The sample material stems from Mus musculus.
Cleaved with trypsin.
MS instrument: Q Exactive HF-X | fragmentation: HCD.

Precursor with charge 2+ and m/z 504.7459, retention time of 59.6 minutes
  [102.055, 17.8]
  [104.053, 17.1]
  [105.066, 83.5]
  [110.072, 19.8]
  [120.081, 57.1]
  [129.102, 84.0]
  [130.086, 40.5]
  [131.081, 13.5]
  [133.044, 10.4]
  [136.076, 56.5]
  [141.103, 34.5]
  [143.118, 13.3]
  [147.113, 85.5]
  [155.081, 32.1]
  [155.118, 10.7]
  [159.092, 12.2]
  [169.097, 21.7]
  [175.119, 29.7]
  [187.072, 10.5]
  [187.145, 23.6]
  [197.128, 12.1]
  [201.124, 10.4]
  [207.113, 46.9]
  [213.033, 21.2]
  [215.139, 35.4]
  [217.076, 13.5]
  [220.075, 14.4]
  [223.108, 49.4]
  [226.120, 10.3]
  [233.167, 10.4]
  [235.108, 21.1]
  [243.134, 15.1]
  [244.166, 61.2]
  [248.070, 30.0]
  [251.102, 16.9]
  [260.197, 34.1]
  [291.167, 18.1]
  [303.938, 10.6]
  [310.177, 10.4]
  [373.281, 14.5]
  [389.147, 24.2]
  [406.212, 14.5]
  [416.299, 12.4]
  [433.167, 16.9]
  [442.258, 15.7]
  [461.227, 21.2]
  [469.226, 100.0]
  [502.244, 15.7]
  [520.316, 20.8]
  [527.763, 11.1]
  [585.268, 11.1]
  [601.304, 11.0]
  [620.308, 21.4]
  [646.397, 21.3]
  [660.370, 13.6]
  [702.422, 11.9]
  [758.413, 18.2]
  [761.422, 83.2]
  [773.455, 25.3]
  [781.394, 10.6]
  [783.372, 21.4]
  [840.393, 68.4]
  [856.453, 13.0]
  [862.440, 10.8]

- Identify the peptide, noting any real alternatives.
  APGYDVC[+57.0215]VK - 99%

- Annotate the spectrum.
  129.102 [y1-H2O]; 130.086 [y1-NH3]; 133.044 [imm. C(cam)]; 136.076 [imm. Y]; 141.103 [a2]; 147.113 [y1]; 169.097 [b2]; 226.120 [b3]; 406.212 [y3]; 469.226 [y8^2]; 585.268 [b6-H2O]; 620.308 [y5]; 783.372 [y6]; 840.393 [y7]

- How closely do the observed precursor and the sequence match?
  Calculated m/z: 504.7446; error: +2.6 ppm.

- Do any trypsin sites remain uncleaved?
  No site was missed.

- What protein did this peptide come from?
  Mucin-2 (Muc2, Q80Z19), residues 4201 to 4209; it is shared, with other genes numbering 1.